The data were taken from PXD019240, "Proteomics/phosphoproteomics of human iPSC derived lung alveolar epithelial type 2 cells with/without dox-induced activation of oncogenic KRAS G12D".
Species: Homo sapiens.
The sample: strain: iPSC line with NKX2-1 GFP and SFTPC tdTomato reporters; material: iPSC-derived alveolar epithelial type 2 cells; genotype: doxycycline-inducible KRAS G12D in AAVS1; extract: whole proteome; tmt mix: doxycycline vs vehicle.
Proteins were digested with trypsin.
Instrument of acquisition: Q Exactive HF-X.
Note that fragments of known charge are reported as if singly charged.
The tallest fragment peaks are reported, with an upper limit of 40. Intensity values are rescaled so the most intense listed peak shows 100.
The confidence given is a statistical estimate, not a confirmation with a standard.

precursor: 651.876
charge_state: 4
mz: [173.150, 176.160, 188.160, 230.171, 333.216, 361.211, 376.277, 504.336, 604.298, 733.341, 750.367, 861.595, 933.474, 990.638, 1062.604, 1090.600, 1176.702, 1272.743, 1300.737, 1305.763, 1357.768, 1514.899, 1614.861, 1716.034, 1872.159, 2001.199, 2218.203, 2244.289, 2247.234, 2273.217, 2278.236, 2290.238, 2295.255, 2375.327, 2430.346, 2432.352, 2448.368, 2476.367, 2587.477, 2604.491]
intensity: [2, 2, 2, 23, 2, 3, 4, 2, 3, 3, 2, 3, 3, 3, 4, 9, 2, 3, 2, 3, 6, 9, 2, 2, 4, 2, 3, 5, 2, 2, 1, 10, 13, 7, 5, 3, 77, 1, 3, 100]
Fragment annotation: y1+ +K(+229.16) = 376.277; y2+ +Q = 504.336; y3+ +K(+229.16) = 861.595; y4+ +E = 990.638; y6+ +GE = 1176.702; y10+ = 1514.899; y11+ +K(+229.16) = 1872.159; y12+ +E = 2001.199; y15+ +GGE = 2244.289; b1+ +(+229.16)-M = 361.211; b4+ +GGE = 604.298; b5+ +E = 733.341; b6+ +K(+229.16) = 1090.600; b8+ +PI = 1300.737; b9+ +G = 1357.768; b12+ +AGE = 1614.861; a1+ = 333.216; a6+ = 1062.604; a8+ = 1272.743; prec+ = 2604.491; tag ion = 230.171
Putative peptide: (+229.16)-MGGEEK(+229.16)PIGAGEEK(+229.16)QK(+229.16) (prob. 0.99)
Mods: a TMT 6/10/11-plex tag on the N-terminus, a TMT 6/10/11-plex tag on K6, a TMT 6/10/11-plex tag on K14 and a TMT 6/10/11-plex tag on K16
Elemental formula: C102[13C]16H198N24[15N]4O34S
Intensity explained: 57%
Backbone bonds with an ion: 11 of 15
Taxon: Homo sapiens